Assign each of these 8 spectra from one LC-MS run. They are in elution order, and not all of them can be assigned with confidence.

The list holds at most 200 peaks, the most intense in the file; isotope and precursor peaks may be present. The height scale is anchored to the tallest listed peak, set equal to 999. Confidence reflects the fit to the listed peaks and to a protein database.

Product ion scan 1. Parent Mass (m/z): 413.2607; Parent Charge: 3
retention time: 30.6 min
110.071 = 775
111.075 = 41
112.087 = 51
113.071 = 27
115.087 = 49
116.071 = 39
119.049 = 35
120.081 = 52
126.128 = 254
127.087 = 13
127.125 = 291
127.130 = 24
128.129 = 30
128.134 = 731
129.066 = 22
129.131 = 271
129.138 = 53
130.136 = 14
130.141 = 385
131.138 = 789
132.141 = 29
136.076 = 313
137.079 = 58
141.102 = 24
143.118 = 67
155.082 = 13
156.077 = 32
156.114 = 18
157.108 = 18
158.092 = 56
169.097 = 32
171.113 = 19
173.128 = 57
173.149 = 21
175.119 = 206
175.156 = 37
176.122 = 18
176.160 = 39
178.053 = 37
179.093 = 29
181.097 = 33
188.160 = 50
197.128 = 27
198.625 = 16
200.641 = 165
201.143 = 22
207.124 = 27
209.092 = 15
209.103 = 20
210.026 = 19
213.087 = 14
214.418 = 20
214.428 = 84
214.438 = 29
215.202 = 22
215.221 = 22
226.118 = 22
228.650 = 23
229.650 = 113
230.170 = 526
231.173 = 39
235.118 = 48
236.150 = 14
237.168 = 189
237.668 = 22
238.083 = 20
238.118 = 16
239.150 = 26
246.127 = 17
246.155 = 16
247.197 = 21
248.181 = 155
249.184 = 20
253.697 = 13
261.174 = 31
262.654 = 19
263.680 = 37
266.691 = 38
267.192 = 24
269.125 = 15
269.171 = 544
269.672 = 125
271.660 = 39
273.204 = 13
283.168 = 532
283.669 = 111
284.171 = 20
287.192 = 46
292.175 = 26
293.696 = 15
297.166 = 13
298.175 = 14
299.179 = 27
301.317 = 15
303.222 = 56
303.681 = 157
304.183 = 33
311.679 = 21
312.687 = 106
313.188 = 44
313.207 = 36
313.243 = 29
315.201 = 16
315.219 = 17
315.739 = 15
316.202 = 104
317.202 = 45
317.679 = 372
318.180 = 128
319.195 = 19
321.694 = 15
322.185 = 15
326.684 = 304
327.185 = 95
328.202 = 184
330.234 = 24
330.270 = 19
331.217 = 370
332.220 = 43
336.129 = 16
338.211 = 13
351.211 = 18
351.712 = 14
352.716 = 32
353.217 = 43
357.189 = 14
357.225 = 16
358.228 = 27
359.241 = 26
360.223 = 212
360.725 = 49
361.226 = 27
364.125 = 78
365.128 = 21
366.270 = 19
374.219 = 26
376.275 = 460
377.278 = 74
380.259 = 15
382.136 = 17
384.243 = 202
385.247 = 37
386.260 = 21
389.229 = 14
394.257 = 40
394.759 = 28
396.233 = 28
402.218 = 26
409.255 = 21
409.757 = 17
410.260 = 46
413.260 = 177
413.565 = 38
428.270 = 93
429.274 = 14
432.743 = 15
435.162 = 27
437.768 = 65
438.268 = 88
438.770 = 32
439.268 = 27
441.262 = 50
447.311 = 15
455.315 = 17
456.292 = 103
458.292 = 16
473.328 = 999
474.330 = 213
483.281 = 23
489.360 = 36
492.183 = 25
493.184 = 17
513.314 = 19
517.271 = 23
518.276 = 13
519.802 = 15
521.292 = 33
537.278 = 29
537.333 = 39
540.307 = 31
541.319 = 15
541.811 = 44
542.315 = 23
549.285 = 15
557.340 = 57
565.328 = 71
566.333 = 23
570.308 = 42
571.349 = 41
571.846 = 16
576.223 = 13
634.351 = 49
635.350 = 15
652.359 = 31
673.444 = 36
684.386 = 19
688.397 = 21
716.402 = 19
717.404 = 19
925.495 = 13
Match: (tmt)-TPHSLPK(tmt), probability 70%
Observed mass: 1236.760 Da
Assignments: 110.07 Imm-H | 111.08 Imm-H+i | 126.13 reporter ion | 127.13 reporter ion | 127.13 reporter ion | 128.13 reporter ion | 128.13 reporter ion | 129.13 reporter ion | 129.14 reporter ion | 130.14 reporter ion | 130.14 reporter ion | 131.14 reporter ion | 132.14 reporter ion+i | 207.12 int PH-CO | 230.17 intact tag | 231.17 intact tag+i | 235.12 int PH | 237.17 y2²⁺ | 237.67 y2²⁺+i | 283.17 b3²⁺ | 283.67 b3²⁺+i | 284.17 b3²⁺+2i | 298.18 int SLP | 303.22 a1 | 317.68 b4-H2O²⁺ | 318.18 b4-H2O²⁺+i | 326.68 b4²⁺ | 327.19 b4²⁺+i | 331.22 b1 | 332.22 b1+i | 374.22 b5-H2O²⁺ | 376.28 y1 | 377.28 y1+i | 410.26 b2-H2O | 413.26 precursor³⁺ | 428.27 b2 | 429.27 b2+i | 455.32 y2-H2O | 473.33 y2 | 474.33 y2+i | 537.33 a3 | 565.33 b3 | 566.33 b3+i | 634.35 b4-H2O | 635.35 b4-H2O+i | 652.36 b4 | 673.44 y4

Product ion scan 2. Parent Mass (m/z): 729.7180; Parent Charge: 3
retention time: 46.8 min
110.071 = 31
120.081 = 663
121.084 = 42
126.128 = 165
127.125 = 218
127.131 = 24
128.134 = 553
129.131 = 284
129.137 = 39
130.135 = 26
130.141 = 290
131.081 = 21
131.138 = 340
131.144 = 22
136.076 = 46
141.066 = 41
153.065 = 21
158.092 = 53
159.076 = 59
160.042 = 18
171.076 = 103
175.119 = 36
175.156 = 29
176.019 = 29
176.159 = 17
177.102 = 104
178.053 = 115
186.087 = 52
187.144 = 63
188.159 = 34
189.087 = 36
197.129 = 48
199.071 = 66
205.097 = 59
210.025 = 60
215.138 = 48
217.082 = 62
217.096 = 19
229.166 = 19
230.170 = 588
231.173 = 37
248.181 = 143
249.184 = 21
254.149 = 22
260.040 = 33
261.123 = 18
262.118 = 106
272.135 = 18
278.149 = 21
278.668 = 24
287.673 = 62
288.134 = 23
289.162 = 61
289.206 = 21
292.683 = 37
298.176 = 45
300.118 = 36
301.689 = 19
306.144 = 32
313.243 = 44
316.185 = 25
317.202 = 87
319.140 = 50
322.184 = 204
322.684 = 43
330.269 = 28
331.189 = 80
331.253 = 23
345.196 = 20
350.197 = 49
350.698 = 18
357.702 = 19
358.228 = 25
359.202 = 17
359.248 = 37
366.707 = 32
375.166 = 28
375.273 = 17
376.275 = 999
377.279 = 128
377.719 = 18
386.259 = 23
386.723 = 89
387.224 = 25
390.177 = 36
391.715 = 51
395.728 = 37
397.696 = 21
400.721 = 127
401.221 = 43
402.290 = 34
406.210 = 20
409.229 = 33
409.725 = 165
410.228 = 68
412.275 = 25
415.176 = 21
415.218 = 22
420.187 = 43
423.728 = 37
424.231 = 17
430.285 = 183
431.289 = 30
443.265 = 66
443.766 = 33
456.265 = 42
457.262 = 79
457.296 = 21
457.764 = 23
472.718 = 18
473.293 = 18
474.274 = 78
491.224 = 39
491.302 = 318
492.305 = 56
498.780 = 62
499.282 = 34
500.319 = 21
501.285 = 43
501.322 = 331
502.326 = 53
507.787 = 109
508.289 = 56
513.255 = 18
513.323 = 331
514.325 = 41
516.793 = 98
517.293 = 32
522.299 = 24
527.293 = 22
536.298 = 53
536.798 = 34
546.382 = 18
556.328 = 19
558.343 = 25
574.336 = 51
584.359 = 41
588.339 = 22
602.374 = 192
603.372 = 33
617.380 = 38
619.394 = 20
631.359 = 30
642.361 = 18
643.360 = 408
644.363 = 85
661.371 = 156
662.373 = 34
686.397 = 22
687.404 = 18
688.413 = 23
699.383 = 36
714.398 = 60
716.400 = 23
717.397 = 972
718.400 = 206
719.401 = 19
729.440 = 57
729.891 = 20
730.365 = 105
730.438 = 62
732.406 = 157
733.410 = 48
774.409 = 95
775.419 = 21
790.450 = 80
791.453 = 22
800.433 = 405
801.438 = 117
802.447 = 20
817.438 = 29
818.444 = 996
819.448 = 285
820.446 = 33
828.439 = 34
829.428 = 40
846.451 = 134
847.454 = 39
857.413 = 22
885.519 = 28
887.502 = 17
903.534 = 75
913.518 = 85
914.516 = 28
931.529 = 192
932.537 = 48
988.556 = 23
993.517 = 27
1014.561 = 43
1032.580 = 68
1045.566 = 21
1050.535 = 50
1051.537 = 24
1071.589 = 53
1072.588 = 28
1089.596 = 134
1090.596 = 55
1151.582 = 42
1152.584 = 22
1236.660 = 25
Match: no reliable match
Observed mass: 2186.132 Da

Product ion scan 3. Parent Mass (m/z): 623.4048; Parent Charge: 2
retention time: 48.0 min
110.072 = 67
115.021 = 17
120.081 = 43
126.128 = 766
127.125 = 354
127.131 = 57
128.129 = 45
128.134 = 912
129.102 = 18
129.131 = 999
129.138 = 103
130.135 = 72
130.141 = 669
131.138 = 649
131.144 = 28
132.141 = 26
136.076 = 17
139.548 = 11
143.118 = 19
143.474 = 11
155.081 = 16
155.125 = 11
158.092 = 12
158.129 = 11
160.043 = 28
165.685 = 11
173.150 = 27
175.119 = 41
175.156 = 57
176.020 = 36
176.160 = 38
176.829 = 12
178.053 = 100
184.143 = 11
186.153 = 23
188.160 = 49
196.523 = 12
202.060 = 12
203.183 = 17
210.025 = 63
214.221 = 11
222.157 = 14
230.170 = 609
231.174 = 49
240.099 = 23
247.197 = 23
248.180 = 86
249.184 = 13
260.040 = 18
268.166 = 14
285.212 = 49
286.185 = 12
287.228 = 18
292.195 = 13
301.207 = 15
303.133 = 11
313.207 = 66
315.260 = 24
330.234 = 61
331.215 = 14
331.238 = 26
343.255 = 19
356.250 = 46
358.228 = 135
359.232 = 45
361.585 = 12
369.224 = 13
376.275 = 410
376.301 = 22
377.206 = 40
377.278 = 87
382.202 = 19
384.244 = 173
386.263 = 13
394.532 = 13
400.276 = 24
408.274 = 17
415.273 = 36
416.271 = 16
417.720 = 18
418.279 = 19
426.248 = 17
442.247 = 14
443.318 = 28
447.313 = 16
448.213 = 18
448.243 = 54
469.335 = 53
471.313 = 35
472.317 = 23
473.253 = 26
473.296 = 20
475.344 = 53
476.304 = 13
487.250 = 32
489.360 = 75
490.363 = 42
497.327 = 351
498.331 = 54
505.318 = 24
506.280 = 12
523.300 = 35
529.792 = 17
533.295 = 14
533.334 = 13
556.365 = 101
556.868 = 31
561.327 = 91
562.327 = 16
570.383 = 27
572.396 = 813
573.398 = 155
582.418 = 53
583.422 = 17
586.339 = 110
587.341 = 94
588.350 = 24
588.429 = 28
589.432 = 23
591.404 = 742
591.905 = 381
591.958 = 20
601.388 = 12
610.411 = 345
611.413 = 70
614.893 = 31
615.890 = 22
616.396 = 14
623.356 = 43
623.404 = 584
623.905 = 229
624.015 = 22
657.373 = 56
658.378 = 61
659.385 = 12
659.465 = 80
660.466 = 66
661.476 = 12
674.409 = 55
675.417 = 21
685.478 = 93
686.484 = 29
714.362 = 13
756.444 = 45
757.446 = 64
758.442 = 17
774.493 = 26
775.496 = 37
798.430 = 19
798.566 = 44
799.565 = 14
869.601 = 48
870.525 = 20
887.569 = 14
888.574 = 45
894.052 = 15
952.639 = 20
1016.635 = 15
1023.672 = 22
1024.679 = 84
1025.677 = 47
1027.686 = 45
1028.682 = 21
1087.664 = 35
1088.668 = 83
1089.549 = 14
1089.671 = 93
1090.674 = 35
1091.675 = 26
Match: (tmt)-M(ox)ALIPVK(tmt), probability 80%
Observed mass: 1244.795 Da
Assignments: 126.13 reporter ion | 127.13 reporter ion | 127.13 reporter ion | 128.13 reporter ion | 128.13 reporter ion | 129.13 reporter ion | 129.14 reporter ion | 130.14 reporter ion | 130.14 reporter ion | 131.14 reporter ion | 131.14 reporter ion | 132.14 reporter ion+i | 230.17 intact tag | 231.17 intact tag+i | 376.28 y1 | 377.21 b1 | 377.28 y1+i | 384.24 b2-CH4SO | 448.24 b2 | 475.34 y2 | 497.33 b3-CH4SO | 498.33 b3-CH4SO+i | 533.33 a3 | 561.33 b3 | 562.33 b3+i | 572.40 y3 | 573.40 y3+i | 591.40 precursor-CH4SO²⁺ | 591.91 precursor-CH4SO²⁺+i | 610.41 b4-CH4SO | 611.41 b4-CH4SO+i | 614.89 precursor-NH3²⁺ | 623.40 precursor²⁺ | 623.91 precursor²⁺+i | 674.41 b4 | 675.42 b4+i | 685.48 y4 | 686.48 y4+i | 798.57 y5 | 799.57 y5+i | 869.60 y6 | 870.53 b6

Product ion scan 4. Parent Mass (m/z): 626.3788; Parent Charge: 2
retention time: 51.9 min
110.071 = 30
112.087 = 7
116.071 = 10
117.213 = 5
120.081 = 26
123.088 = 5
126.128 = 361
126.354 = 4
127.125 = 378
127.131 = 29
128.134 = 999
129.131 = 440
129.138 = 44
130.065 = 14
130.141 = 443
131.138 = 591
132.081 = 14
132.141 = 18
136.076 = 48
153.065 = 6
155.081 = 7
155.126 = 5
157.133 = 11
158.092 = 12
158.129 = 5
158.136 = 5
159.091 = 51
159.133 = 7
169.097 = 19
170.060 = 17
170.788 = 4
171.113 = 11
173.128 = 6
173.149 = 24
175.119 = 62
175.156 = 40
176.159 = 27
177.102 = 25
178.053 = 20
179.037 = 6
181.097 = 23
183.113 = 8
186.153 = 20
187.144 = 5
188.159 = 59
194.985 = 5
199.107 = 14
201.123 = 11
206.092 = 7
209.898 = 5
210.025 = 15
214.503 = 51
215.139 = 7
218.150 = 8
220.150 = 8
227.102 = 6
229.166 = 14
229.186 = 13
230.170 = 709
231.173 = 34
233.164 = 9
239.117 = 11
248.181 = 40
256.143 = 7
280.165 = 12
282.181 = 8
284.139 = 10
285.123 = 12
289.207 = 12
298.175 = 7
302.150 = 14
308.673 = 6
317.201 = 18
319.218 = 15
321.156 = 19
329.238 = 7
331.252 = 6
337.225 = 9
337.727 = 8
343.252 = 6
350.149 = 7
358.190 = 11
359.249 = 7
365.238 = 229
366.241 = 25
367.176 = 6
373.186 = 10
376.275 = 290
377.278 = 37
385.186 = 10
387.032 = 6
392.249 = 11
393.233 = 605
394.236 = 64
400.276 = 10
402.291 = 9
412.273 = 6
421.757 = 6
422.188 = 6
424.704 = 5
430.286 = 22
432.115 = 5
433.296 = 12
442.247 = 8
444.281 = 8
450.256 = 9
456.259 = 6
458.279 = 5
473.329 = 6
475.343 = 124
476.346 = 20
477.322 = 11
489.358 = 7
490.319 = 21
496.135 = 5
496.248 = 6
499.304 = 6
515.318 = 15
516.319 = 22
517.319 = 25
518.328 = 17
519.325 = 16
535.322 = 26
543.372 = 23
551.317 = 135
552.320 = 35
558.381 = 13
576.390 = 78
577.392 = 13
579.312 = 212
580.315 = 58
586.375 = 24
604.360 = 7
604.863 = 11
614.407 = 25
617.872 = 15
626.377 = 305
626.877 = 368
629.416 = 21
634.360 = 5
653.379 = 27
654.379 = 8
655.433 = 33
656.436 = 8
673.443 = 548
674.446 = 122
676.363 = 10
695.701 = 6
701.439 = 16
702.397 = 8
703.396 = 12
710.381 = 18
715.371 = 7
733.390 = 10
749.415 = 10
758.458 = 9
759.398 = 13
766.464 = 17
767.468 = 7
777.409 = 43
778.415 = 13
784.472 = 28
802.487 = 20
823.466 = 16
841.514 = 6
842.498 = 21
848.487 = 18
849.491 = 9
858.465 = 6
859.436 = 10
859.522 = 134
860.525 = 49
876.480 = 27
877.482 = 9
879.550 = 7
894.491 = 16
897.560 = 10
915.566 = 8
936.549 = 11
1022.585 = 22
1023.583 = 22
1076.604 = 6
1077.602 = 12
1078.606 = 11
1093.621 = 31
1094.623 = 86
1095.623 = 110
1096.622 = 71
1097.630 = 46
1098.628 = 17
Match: no peptide assigned
Observed mass: 1250.743 Da
Seems to contain ions of: (tmt)-SLIASTLYR [z=2] - 175.12 y1 | 430.29 b2 | 543.37 b3 | 614.41 b4 | 701.44 b5 | 710.38 y6 | 802.49 b6 | 823.47 y7 | 915.57 b7 | 936.55 y8

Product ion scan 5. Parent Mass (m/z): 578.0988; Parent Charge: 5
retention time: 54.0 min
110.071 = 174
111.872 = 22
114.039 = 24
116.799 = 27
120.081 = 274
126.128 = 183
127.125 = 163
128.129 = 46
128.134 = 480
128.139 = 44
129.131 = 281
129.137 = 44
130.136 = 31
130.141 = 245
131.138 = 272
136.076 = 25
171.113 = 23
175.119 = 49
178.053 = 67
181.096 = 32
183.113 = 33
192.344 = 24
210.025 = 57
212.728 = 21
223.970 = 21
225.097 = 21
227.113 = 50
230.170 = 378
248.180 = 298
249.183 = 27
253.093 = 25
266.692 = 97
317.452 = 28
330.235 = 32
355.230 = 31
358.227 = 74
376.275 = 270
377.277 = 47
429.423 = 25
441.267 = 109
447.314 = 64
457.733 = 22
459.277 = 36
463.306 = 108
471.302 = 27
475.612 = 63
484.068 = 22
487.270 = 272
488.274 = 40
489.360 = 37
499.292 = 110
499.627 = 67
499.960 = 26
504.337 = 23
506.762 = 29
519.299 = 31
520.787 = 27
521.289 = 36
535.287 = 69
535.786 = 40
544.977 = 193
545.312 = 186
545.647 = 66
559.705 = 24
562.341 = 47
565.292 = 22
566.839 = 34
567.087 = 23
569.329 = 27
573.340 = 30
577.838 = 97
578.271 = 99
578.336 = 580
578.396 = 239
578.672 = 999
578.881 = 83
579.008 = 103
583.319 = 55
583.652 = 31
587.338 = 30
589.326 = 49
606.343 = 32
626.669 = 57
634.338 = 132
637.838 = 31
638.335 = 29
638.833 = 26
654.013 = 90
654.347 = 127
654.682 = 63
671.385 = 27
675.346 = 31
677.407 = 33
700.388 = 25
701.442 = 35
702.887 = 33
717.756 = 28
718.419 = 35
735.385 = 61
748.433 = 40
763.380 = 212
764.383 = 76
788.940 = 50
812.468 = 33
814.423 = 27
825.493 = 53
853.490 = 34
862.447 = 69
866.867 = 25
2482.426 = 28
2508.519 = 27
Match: no confident match
Observed mass: 2885.458 Da

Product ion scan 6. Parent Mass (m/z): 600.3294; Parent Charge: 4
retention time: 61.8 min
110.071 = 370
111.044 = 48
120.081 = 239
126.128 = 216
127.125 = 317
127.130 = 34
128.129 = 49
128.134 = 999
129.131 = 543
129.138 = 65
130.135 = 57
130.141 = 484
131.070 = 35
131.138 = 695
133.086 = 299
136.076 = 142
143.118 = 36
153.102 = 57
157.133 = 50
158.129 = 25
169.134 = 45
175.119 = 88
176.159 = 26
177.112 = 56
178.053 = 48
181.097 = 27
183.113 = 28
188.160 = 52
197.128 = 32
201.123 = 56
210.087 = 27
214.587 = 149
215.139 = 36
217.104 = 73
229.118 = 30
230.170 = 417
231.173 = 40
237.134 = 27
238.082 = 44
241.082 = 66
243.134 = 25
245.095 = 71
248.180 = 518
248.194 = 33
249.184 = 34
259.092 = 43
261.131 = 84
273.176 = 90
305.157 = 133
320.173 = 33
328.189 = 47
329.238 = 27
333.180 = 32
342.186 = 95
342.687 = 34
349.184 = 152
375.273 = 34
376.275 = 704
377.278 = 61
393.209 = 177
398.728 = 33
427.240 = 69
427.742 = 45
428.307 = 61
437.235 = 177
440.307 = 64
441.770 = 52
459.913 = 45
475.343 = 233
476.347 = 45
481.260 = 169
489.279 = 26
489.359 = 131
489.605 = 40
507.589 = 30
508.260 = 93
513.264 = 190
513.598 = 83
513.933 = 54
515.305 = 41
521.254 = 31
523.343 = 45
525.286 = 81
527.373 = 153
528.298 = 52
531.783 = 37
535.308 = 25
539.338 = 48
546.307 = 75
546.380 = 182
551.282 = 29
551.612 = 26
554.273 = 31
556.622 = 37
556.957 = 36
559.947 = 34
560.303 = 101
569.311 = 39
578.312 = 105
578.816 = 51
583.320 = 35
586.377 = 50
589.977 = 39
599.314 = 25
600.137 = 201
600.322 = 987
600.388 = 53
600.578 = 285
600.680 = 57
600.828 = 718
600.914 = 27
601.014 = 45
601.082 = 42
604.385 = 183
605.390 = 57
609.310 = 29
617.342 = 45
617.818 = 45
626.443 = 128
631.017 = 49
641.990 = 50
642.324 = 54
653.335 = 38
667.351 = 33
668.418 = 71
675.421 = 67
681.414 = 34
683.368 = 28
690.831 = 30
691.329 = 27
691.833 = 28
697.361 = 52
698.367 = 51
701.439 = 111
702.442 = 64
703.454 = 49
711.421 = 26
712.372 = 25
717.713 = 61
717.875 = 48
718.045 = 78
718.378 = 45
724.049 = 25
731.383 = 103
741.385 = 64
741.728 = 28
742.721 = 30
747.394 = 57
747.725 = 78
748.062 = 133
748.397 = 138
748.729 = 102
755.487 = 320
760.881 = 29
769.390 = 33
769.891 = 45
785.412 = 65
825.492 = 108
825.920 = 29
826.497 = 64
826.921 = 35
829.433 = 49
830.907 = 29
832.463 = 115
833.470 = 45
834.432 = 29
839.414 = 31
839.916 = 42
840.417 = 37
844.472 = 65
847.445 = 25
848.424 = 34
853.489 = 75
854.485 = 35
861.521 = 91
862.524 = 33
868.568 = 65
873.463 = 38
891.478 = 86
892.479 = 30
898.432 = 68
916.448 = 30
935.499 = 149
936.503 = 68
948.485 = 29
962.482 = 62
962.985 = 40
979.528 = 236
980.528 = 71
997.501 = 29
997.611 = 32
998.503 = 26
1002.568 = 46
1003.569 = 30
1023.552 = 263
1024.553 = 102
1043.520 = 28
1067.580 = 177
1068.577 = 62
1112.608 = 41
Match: no reliable match
Observed mass: 2397.288 Da

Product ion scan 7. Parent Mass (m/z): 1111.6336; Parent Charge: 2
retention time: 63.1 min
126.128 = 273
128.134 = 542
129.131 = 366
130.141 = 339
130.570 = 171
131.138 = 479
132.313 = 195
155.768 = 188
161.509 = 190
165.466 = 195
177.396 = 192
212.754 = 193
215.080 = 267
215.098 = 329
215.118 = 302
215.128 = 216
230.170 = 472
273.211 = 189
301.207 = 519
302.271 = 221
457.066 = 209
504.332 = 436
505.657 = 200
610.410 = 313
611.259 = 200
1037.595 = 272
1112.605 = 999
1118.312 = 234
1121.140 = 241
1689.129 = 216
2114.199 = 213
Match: no confident match
Observed mass: 2221.253 Da

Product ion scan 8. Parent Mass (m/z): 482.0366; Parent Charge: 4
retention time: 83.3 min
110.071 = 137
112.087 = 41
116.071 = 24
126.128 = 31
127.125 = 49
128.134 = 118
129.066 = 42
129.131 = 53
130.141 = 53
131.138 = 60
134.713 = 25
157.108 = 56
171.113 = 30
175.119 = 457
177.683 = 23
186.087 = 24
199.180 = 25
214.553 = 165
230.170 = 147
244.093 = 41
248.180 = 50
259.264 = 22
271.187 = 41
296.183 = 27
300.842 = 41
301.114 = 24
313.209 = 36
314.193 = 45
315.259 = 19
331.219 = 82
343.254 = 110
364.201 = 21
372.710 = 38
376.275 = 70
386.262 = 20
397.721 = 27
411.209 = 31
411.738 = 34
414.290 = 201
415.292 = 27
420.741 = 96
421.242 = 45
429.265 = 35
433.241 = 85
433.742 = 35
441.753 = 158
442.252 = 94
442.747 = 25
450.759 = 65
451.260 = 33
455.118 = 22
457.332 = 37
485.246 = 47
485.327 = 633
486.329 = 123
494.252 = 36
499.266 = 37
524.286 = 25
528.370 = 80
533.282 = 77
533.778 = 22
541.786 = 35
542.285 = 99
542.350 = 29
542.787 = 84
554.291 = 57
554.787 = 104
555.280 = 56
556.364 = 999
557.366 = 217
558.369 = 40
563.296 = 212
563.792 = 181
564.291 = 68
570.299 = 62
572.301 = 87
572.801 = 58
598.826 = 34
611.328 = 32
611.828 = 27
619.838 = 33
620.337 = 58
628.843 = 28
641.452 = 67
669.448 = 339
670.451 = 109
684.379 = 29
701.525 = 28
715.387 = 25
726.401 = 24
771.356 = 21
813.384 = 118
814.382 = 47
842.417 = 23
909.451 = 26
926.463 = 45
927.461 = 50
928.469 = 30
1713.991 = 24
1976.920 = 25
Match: (tmt)-LAAALIGADGQIRDRR, probability 95%
Modifications: a TMT 6/10/11-plex tag on the N-terminus
Matched intensity: 65%
Bond coverage: 9 of 15
Observed mass: 1924.117 Da
Assignments: 112.09 Imm-R-NH3 | 126.13 reporter ion | 127.13 reporter ion | 128.13 reporter ion | 129.07 int GA | 129.13 reporter ion | 130.14 reporter ion | 131.14 reporter ion | 157.11 y1-H2O | 171.11 int IG | 175.12 y1 | 186.09 int GQ | 230.17 intact tag | 244.09 int GAD | 300.84 y7³⁺ | 301.11 int DGQ | 313.21 y2-H2O | 314.19 y2-NH3 | 315.26 a1 | 331.22 y2 | 343.25 b1 | 414.29 b2 | 415.29 b2+i | 441.75 y7-H2O²⁺ | 442.25 y7-H2O²⁺+i | 450.76 y7²⁺ | 451.26 y7²⁺+i | 457.33 a3 | 485.33 b3 | 486.33 b3+i | 499.27 y8-H2O²⁺ | 528.37 a4 | 556.36 b4 | 557.37 b4+i | 558.37 b4+2i | 563.30 y10-H2O²⁺ | 572.30 y10²⁺ | 572.80 y10²⁺+i | 619.84 y11-H2O²⁺ | 628.84 y11²⁺ | 641.45 a5 | 669.45 b5 | 670.45 b5+i

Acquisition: The digestion used trypsin.